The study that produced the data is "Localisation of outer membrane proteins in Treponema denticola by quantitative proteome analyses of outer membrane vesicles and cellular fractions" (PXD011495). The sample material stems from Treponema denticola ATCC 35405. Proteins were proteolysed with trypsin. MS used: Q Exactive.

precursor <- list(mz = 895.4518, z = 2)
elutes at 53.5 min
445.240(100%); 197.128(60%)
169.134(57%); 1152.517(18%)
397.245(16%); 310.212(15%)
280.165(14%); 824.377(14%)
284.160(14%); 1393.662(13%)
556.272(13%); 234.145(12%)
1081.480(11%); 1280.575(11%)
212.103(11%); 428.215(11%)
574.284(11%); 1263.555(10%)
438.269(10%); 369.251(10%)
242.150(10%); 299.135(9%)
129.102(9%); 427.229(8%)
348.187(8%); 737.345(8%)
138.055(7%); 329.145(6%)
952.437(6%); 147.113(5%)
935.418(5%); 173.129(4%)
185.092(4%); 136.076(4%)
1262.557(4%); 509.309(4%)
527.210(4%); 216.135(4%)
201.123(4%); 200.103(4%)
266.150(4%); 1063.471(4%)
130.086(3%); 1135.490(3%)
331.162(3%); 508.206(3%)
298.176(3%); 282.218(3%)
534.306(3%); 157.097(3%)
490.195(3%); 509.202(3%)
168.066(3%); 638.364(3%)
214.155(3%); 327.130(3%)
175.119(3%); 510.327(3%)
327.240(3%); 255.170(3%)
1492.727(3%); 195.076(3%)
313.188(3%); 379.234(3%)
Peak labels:
| m/z | ion |
|---|---|
| 445.240 | y4 |
| 197.128 | int(PV) |
| 169.134 | int(PV-CO) |
| 1152.517 | y10 |
| 397.245 | b4 |
| 310.212 | int(PVI) |
| 280.165 | b3-H2O |
| 824.377 | y7 |
| 284.160 | int(SPV) |
| 1393.662 | y12 |
| 556.272 | y5-H2O |
| 234.145 | y2 |
| 1081.480 | y9 |
| 1280.575 | y11 |
| 212.103 | int(PN) |
| 428.215 | y4-NH3 |
| 574.284 | y5 |
| 1263.555 | y11-NH3 |
| 438.269 | int(PVIQ) |
| 369.251 | a4 |
| 242.150 | int(IQ) |
| 299.135 | int(PNS) |
| 129.102 | y1-H2O |
| 427.229 | y4-H2O |
| 348.187 | y3 |
| 737.345 | y6 |
| 329.145 | int(QAE) |
| 952.437 | y8 |
| 147.113 | y1 |
| 935.418 | y8-NH3 |
| 173.129 | a2 |
| 185.092 | int(SP) |
| 136.076 | Imm-Y |
| 1262.557 | y11-H2O |
| 509.309 | int(PVIQA) |
| 216.135 | y2-H2O |
| 201.123 | b2 |
| 200.103 | int(QA) |
| 266.150 | int(SPV-H2O) |
| 1063.471 | y9-H2O |
| 130.086 | y1-NH3 |
| 1135.490 | y10-NH3 |
| 331.162 | y3-NH3 |
| 508.206 | int(EQSY) |
| 298.176 | b3 |
| 157.097 | int(SP-CO) |
| 214.155 | int(IQ-CO) |
| 510.327 | b5 |
| 1492.727 | y13 |
| 313.188 | int(IQA) |
| 379.234 | b4-H2O |
Matches:
* LSPVIQAEQSYEPNSK: 99%
Intensity explained: 93%
Bond coverage: 14 of 15
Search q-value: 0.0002
Organism: Treponema denticola